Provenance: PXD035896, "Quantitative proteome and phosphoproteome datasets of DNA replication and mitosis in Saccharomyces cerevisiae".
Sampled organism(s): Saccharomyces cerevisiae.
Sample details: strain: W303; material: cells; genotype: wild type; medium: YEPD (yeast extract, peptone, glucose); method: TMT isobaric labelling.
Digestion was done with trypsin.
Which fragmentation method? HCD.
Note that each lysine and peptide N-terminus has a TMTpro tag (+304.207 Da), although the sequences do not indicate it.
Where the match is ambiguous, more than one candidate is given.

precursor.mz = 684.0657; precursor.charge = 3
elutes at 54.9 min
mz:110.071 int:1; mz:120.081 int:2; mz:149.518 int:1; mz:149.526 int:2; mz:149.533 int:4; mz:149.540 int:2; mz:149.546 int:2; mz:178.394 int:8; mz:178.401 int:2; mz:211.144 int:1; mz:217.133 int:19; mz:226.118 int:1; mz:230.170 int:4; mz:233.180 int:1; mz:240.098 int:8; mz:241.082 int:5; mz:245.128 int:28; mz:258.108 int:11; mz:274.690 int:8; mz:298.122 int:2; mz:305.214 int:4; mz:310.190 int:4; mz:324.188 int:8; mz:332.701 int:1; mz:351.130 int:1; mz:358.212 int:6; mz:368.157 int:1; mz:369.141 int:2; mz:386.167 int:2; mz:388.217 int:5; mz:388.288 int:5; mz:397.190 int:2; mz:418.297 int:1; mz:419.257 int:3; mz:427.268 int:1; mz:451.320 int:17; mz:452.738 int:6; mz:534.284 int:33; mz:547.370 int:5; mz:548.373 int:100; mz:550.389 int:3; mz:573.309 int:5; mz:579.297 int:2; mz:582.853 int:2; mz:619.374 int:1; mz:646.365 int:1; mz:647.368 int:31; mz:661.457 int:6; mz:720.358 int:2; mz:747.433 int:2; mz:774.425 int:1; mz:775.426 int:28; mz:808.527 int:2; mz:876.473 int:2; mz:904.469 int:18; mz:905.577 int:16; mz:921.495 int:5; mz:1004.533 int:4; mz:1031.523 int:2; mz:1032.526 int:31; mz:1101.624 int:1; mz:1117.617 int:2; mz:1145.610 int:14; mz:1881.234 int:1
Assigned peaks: 451.320 is y1 +K; 548.373 is y2 +P; 274.690 is y2^2; 661.457 is y3 +I; 808.527 is y4 +F; 905.577 is y5 +P; 419.257 is b1 +N; 534.284 is b2 +D; 647.368 is b3 +L; 775.426 is b4 +Q; 904.469 is b5 +E; 1032.526 is b6 +Q; 1145.610 is b7 +L; 619.374 is a3; 747.433 is a4; 876.473 is a5; 1004.533 is a6; 1117.617 is a7; 211.144 is LP internal; 217.133 is PF-CO internal; 240.098 is QE-H2O internal; 245.128 is PF internal; 258.108 is QE internal; 358.212 is LPF internal; 368.157 is QEQ-H2O internal; 386.167 is QEQ internal; 120.081 is Imm-F; 305.214 is cleaved tag
Top candidate: NDLQEQLPFIPK
Confidence: firm
PTMs: only the fixed ones
Formula: C82[13C]14H154N18[15N]4O26
Theoretical neutral mass: 2049.1756 Da
Precursor mass error: -0.1 ppm
Bond coverage: 11 of 11
Taxon: Saccharomyces cerevisiae